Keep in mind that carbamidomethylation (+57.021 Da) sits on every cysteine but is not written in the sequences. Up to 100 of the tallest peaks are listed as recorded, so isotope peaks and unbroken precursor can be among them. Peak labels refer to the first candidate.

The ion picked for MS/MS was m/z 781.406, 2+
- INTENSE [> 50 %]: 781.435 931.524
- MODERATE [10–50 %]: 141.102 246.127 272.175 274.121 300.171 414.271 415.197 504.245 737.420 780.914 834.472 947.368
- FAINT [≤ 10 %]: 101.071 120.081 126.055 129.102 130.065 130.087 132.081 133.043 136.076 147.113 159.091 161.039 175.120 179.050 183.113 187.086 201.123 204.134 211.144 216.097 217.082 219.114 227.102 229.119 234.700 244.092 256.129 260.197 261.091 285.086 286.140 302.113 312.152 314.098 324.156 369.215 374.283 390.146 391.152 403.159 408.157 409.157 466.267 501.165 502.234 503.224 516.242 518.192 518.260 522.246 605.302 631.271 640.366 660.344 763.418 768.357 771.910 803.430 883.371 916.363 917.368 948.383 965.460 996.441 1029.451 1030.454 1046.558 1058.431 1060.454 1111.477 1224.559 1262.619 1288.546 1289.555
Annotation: 129.102: y1-H2O; 130.087: y1-NH3; 147.113: y1; 159.091: imm(W); 204.134: y2; 211.144: int(PL); 217.082: int(DT); 227.102: int(PE); 272.175: a2; 274.121: int(WD-CO); 300.171: b2; 302.113: int(WD); 324.156: int(PPE); 369.215: y7(2+); 403.159: int(WDT); 414.271: y4; 415.197: b3; 466.267: y9(2+); 516.242: b4; 518.260: int(PPPPE); 631.271: b5; 640.366: y6; 737.420: y7; 834.472: y8; 931.524: y9; 1046.558: y10; 1262.619: y12
Assignment: LWDTDPPPPEPLGK
ID confidence: fairly confident
Chemical formula: C73H108N16O22
Calculated mass: 1560.7824 Da
Matched intensity: 51%
Cleavages seen: 10 of 13
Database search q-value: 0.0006
From protein: Dynein heavy chain at 62B (Dhc62B, Q7KVA7)
Protein positions: 1827-1840
Stretches of unproven order: L1-W2, P9-E10, P11-L12

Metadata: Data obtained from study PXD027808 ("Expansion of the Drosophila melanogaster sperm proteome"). The sample was sourced from Drosophila melanogaster. Experimental condition: strain: w1118; material: sperm from seminal vesicles; time: 7 days old; medium: cornmeal medium. Digestion of the proteins employed trypsin. Data acquired on Q Exactive.